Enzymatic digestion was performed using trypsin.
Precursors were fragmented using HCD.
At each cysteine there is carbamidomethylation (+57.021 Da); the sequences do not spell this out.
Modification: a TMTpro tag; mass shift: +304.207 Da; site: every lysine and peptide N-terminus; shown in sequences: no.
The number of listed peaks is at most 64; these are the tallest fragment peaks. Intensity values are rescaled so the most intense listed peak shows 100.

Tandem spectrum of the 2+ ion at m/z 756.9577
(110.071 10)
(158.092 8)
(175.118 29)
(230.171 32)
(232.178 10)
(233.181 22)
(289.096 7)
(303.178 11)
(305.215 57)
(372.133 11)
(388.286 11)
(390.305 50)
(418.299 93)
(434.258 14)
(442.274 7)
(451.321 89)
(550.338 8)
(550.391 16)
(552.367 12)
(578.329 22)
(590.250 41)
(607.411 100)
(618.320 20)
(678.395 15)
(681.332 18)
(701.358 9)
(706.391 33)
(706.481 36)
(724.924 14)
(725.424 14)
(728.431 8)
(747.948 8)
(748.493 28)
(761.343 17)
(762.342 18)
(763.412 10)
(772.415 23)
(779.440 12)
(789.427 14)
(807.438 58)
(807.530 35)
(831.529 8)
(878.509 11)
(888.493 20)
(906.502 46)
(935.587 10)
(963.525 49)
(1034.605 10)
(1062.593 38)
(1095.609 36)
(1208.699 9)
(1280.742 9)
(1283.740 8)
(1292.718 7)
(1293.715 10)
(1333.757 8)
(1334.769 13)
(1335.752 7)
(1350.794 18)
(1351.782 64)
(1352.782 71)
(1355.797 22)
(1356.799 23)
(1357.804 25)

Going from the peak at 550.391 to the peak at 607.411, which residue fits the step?
The spacing comes out at 57.020. That corresponds to glycine (G), residue mass 57.021.

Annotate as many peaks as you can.
y1 +K = 451.321, y2 +V = 550.391, y3 +G = 607.411, y4 +V = 706.481, y5 +T = 807.530, y6 +Q = 935.587, y7 +C = 1095.609, b1 +I = 418.299, b2 +C = 578.329, b3 +Q = 706.391, b4 +T = 807.438, b5 +V = 906.502, b6 +G = 963.525, b7 +V = 1062.593, b4-H2O = 789.427, b5-H2O = 888.493, a1 = 390.305, a2 = 550.338, a3 = 678.395, a4 = 779.440, a5 = 878.509, a7 = 1034.605, prec-H2O^2 = 747.948, int CQ = 289.096, intact tag = 305.215

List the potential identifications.
ICQTVGVK
Confidence in the match: 99%

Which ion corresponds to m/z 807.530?
m/z 807.530 is y5: the last 5 residues (TVGVK), charge 1+.